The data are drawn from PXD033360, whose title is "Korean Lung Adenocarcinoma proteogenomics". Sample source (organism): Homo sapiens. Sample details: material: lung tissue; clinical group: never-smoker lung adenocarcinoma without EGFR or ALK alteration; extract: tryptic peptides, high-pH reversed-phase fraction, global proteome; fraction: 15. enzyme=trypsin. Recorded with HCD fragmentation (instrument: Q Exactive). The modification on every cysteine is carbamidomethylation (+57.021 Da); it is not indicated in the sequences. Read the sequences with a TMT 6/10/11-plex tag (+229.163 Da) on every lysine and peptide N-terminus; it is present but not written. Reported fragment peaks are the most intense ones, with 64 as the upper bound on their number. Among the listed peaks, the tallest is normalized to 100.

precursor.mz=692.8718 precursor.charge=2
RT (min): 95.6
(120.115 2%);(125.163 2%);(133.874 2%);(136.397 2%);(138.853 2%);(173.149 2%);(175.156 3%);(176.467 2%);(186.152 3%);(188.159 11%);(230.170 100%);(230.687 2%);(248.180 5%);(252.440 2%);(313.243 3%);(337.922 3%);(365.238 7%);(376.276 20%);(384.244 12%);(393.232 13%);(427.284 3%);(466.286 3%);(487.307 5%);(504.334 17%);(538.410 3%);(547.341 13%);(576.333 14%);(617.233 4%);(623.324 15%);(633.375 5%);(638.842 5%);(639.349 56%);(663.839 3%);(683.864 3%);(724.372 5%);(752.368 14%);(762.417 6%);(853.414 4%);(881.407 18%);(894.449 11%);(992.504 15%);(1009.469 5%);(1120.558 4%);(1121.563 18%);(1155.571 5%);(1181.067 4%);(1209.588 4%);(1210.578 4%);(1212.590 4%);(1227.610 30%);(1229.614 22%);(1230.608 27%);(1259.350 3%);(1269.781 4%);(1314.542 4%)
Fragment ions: 376.276 [y_1], 504.334 [y_2], 633.375 [y_3], 762.417 [y_4], 992.504 [y_6], 393.232 [b_1], 623.324 [b_3], 752.368 [b_4], 881.407 [b_5], 1009.469 [b_6], 487.307 [y_2-NH3], 365.238 [a_1], 466.286 [a_2], 724.372 [a_4], 853.414 [a_5], 683.864 [precursor-H2O^2+], 230.170 [cleaved tag]
Best candidate: YTEEEQK (prob. 0.98)
Mods: only the fixed ones; Backbone bonds with an ion: 5 of 6; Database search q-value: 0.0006; Protein: GTPase IMAP family member 7 (GIMAP7, Q8NHV1); Protein positions: 104-110; Taxon: Homo sapiens; Residues the ladder does not order: T2-E3